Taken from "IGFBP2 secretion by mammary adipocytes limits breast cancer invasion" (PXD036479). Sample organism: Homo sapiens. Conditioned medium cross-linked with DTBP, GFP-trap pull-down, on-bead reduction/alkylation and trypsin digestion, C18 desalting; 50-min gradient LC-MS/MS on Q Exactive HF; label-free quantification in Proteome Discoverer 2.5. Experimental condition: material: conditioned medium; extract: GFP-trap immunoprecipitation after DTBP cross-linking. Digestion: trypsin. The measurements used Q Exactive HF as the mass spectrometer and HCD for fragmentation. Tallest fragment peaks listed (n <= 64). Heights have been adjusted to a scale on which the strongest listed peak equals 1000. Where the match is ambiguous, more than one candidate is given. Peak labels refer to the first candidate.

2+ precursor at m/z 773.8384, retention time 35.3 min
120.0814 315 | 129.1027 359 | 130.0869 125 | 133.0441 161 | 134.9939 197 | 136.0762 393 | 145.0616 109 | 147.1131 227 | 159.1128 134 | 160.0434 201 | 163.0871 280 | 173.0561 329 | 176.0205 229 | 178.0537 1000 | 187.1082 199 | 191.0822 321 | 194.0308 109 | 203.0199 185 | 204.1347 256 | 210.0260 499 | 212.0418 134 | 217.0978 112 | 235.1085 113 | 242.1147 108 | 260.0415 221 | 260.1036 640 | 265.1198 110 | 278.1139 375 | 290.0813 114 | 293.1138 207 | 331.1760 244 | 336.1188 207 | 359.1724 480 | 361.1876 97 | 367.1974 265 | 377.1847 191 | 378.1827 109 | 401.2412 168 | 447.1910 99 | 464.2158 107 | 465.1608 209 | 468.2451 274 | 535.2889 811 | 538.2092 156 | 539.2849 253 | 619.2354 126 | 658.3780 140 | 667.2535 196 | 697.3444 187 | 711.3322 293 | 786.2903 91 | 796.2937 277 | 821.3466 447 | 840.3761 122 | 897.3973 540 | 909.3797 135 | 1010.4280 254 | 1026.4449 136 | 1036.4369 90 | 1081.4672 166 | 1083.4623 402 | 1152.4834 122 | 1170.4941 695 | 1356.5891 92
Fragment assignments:
147.11 → y1 +K
204.13 → y2 +G
367.20 → y3 +Y
468.25 → y4 +T
539.28 → y5 +A
711.33 → y7 +GD
840.38 → y8 +E
897.40 → y9 +G
1026.44 → y10 +E
1083.46 → y11 +G
1170.49 → y12 +S
1356.59 → y14 +SV
191.08 → b1 +(carb)-F
278.11 → b2 +S
377.18 → b3 +V
464.22 → b4 +S
129.10 → y1-H2O
130.09 → y1-NH3
187.11 → y2-NH3
1152.48 → y12-H2O
260.10 → b2-H2O
359.17 → b3-H2O
163.09 → a1
145.06 → SG internal
173.06 → GD internal
265.12 → TY internal
120.08 → imm(F)
136.08 → imm(Y)
Shortlist:
#1 (carb)-FSVSGEGEGDATYGK [0.90]
PTMs: carbamylation on the N-terminus
Formula: C65H95N17O27
Mass error: +2.5 ppm
Bond coverage: 13 of 14
Protein: Green fluorescent protein (GFP, P42212)
Protein positions: 27-41
Species: Aequorea victoria